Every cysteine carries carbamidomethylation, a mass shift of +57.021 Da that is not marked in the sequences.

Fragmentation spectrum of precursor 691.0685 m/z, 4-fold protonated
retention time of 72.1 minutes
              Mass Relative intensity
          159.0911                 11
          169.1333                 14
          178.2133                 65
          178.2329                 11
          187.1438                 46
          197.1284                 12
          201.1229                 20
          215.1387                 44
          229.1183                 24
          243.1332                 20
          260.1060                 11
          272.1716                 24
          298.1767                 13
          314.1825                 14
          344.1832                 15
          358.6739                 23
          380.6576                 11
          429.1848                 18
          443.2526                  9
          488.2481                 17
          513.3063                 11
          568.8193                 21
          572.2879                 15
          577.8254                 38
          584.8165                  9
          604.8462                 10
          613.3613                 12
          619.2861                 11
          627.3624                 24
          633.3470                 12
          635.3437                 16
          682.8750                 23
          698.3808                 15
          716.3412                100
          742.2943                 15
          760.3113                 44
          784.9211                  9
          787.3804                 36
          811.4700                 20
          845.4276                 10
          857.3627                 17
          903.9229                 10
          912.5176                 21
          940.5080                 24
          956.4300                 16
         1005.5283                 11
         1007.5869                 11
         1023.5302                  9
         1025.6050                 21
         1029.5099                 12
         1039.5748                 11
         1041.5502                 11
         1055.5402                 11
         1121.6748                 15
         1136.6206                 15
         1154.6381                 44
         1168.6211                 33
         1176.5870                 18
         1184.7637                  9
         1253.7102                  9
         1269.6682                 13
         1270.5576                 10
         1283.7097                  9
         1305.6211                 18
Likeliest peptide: ALHCYDPVADQWEFK[+114.0429]APMSEPR (confidence 99%)
Modified residues: a diglycine remnant of ubiquitin on K15
Formula: C122H177N33O37S2
Monoisotopic mass: 2760.2425 Da
Matched intensity: 32%
Bonds covered: 12 of 21
Taxon: Homo sapiens
Measured neutral mass: 2760.245 Da
Order not shown by the fragments: A1-D6, A9-Q11, S19-E20, P21-R22
Matched peaks:
272.1716 → y2
488.2481 → y4
619.2861 → y5
716.3412 → y6
358.6739 → y6^2
787.3804 → y7
1029.5099 → y8
1176.5870 → y9
1305.6211 → y10
760.3113 → b6
380.6576 → b6^2
857.3627 → b7
429.1848 → b7^2
956.4300 → b8
1270.5576 → b11
742.2943 → b6-18
159.0911 → imm. W

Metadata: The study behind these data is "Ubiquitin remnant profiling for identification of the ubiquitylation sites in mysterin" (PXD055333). Organism(s): Homo sapiens. The sample: strain: HEK293T; material: cells; genotype: mysterin wild type overexpression; extract: K-ε-GG ubiquitin remnant peptide enrichment. Digestion enzyme: trypsin. MS2 spectra: HCD, acquired on Orbitrap Fusion Lumos.